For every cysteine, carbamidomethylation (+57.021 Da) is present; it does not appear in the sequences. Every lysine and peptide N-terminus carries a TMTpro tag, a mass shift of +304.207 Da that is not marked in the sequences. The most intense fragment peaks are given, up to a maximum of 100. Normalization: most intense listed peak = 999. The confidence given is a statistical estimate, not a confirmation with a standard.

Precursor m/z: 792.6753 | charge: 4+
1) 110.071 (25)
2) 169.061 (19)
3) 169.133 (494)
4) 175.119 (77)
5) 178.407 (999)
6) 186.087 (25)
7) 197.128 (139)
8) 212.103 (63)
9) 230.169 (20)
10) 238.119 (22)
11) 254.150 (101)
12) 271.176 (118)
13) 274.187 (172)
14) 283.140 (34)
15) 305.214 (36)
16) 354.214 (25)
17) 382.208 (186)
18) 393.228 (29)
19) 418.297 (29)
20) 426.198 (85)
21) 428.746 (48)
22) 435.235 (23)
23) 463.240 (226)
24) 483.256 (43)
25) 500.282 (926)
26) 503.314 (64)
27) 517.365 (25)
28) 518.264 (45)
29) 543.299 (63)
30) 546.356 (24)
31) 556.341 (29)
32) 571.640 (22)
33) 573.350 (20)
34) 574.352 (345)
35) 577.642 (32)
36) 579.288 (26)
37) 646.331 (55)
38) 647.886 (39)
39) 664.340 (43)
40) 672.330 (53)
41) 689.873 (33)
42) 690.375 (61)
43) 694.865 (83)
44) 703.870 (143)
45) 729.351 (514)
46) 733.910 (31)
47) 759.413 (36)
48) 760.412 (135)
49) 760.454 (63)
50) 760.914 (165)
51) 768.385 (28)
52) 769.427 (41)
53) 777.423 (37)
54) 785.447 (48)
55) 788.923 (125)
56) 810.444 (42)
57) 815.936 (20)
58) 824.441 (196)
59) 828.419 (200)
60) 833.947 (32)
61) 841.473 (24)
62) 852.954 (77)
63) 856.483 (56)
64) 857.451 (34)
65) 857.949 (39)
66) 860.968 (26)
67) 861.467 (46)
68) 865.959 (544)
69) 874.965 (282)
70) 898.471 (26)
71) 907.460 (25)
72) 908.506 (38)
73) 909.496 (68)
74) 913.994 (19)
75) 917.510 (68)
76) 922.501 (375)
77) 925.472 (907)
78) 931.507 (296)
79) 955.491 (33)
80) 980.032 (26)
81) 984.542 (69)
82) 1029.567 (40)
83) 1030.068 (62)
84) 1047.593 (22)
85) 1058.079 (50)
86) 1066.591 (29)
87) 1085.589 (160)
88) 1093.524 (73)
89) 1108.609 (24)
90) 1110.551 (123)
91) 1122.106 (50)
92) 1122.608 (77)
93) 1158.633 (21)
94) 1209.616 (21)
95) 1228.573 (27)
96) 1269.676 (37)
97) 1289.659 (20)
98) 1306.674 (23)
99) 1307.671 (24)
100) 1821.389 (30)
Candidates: {"PTAPNAQTPSHLGATLPVGQPVGGDPEVR": "99%"}
PTMs: only the fixed ones
Molecular formula: C132[13C]7H224N38[15N]2O44
Theoretical neutral mass: 3166.6696 Da
Mass error: +0.8 ppm
Matched intensity: 75%
Bond coverage: 23 of 28
Protein match: SHC-transforming protein 1 (SHC1, P29353)
Protein positions: 379-407
Ion assignments:
| m/z | ion |
|---|---|
| 110.071 | imm H |
| 169.133 | PV-CO internal |
| 175.119 | y1 |
| 186.087 | NA internal |
| 197.128 | PV internal |
| 212.103 | PN internal |
| 254.150 | PVG internal |
| 274.187 | y2 |
| 283.140 | APN internal |
| 305.214 | tag ion |
| 382.208 | PVGQ internal |
| 426.198 | PVGGD internal |
| 435.235 | PSHL internal |
| 463.240 | y9++ |
| 483.256 | y4-NH3 |
| 500.282 | y4 |
| 503.314 | b2 |
| 518.264 | y10-H2O++ |
| 546.356 | a3 |
| 556.341 | b3-H2O |
| 574.352 | b3 |
| 672.330 | y6 |
| 694.865 | b11-H2O++ |
| 703.870 | b11++ |
| 729.351 | y7 |
| 760.412 | b12++ |
| 760.914 | b12++ M+1 |
| 785.447 | b5 |
| 788.923 | b13++ |
| 815.936 | b14-NH3++ |
| 824.441 | b14++ |
| 828.419 | y8 |
| 856.483 | b6 |
| 865.959 | b15-H2O++ |
| 874.965 | b15++ |
| 907.460 | y9-H2O |
| 922.501 | b16-H2O++ |
| 925.472 | y9 |
| 931.507 | b16++ |
| 980.032 | b17++ |
| 984.542 | b7 |
| 1029.567 | b18++ |
| 1030.068 | b18++ M+1 |
| 1058.079 | b19++ |
| 1085.589 | b8 |
| 1093.524 | y11-NH3 |
| 1110.551 | y11 |
| 1122.106 | b20++ |
| 1122.608 | b20++ M+1 |
| 1209.616 | y12 |
| 1269.676 | b10 |
| 1306.674 | y13 |
| 1307.671 | y13 M+1 |

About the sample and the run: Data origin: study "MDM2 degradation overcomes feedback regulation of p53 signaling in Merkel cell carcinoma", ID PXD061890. In terms of species, the sample is from Homo sapiens. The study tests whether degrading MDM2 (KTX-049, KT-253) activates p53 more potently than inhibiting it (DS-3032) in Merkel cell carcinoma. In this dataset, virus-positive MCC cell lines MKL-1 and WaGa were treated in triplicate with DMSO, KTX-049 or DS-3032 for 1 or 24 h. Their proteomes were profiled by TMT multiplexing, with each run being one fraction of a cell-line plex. Proteins were subjected to digestion with trypsin. Which instrument and fragmentation? Orbitrap Fusion Lumos and HCD.